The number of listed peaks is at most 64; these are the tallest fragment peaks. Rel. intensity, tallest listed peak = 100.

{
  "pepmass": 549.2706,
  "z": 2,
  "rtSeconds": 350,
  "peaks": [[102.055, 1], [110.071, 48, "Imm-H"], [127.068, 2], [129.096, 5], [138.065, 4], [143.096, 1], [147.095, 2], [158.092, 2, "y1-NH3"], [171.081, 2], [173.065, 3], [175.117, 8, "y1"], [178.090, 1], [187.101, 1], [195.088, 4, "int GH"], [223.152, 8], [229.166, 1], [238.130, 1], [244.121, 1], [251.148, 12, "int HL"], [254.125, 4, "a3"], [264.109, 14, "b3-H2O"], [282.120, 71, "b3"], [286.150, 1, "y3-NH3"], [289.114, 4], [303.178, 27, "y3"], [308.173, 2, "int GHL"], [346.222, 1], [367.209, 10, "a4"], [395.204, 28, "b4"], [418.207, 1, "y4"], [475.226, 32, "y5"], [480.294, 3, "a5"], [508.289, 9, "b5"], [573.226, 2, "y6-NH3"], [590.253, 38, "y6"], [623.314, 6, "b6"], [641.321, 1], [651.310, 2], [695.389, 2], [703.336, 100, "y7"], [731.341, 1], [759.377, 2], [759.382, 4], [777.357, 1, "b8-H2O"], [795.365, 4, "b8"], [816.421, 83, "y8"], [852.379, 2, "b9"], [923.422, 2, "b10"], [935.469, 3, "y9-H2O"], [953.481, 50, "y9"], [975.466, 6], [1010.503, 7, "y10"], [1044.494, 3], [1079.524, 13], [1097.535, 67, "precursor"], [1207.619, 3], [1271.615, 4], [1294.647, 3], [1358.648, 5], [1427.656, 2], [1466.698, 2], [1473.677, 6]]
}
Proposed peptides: {"SGHLLDGDGAR": "firm"}
Elemental formula: C44H72N16O17 | Monoisotopic mass: 1096.5261 Da | Precursor mass error: +0.5 ppm | Cleavages seen: 10 of 10 | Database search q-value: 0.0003 | Order not fixed by the main ion series: none

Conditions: Protease for the digest: trypsin.